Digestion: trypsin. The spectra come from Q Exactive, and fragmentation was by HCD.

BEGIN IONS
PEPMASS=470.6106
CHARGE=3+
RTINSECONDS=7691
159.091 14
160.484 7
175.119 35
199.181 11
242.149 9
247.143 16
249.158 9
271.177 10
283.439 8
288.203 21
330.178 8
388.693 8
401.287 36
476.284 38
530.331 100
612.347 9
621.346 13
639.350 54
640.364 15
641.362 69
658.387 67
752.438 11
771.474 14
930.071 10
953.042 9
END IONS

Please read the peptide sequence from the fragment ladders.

Neutral precursor mass: 1408.810 Da, from m/z 470.6106 at charge 3+.

y fragments, read from the C-terminus, starting with one water and one proton (19.018):
y1 175.119: +156.101 = R
y2 288.203: +113.084 = L/I
y3 401.287: +113.084 = L/I
y4 530.331: +129.044 = E
y5 658.387: +128.056 = Q
y6 771.474: +113.087 = L/I
Going from the last y ion to the whole peptide (MH+): 638.34 = an unread stretch

The b ladder begins at 1.007 (a proton) and is read from the N-terminus:
b? 476.284: +475.277 = an unread stretch
b? 639.350: +163.066 = Y
b? 752.438: +113.088 = L/I

Sequence with mass gaps: (475.277 Da)YLQELLR. Mass does not tell L from I, so L stands for either.

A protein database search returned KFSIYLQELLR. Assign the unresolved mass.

Gap 475.277 -> KFSI (475.279)
Its calculated mass is 1408.808 Da, and the precursor gives 1408.810.

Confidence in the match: 99%
Labelled peaks: y1 = 175.119; internal LQ = 242.149; y2-NH3 = 271.177; y2 = 288.203; y3 = 401.287; b4 = 476.284; y4 = 530.331; b5-H2O = 621.346; b5 = 639.350; y10++ = 641.362; y5 = 658.387; b6 = 752.438; y6 = 771.474